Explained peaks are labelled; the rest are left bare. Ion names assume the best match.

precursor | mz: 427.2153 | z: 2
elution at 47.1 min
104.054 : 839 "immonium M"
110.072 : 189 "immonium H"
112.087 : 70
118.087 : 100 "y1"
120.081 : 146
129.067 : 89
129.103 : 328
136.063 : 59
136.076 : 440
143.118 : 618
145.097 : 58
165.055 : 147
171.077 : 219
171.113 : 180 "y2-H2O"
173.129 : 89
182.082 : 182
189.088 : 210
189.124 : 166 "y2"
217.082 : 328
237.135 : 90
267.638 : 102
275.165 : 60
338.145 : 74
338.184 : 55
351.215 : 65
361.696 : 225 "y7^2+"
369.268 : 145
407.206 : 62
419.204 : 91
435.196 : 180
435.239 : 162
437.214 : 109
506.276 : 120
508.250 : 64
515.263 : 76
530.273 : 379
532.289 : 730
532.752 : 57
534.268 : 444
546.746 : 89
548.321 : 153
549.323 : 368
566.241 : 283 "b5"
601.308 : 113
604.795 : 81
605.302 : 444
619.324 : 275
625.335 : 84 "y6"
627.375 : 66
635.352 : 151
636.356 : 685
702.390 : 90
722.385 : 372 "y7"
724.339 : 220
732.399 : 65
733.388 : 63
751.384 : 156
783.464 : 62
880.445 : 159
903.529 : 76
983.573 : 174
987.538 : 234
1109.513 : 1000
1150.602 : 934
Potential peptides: {"MPAEHVAV": "98%"}
Monoisotopic mass: 852.4164 Da; Precursor mass error: -0.4 ppm; Intensity explained: 17%; Cleavages seen: 5 of 7; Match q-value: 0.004

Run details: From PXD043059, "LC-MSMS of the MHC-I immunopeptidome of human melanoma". The sample originates from Homo sapiens. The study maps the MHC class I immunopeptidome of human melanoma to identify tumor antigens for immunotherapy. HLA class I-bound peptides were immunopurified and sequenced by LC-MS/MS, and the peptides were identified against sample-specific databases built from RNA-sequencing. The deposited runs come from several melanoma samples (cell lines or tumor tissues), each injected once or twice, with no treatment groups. Experimental condition: extract: MHC class I immunoprecipitated peptides. No protease was added before measurement. The instrument used was orbitrap.